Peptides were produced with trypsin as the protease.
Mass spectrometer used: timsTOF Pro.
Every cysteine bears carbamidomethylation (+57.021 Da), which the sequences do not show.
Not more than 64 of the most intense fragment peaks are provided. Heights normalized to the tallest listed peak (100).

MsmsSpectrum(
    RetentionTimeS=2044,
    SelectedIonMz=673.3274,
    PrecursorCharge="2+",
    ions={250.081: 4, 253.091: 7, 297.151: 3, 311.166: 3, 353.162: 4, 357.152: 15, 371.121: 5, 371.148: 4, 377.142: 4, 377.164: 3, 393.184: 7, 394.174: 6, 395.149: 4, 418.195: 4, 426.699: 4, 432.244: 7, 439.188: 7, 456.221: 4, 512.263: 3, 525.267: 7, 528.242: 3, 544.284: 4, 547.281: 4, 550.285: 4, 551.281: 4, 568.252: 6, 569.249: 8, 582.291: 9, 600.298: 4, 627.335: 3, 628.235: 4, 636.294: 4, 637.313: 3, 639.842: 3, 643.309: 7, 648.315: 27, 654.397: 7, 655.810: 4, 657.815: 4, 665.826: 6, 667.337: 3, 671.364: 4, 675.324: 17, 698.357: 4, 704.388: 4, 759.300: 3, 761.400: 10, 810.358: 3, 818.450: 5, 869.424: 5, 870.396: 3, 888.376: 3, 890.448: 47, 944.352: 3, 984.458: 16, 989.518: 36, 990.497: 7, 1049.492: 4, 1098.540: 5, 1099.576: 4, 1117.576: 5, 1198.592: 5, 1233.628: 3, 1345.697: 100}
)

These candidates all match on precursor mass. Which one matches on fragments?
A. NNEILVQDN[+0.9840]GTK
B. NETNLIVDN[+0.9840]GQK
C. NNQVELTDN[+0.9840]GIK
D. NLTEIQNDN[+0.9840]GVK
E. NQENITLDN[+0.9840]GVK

Answer: C
b and y ions with a match: 1 for A, 0 for B, 10 for C, 0 for D and 0 for E.

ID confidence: fairly confident
Ions assigned:
890.448 → y8
989.518 → y9
648.315 → y6
357.152 → b3
761.400 → y7
432.244 → y4
439.188 → b4-NH3
1117.576 → y10
456.221 → b4
1099.576 → y10-H2O
550.285 → y10-H2O 2+
698.357 → b6
547.281 → y5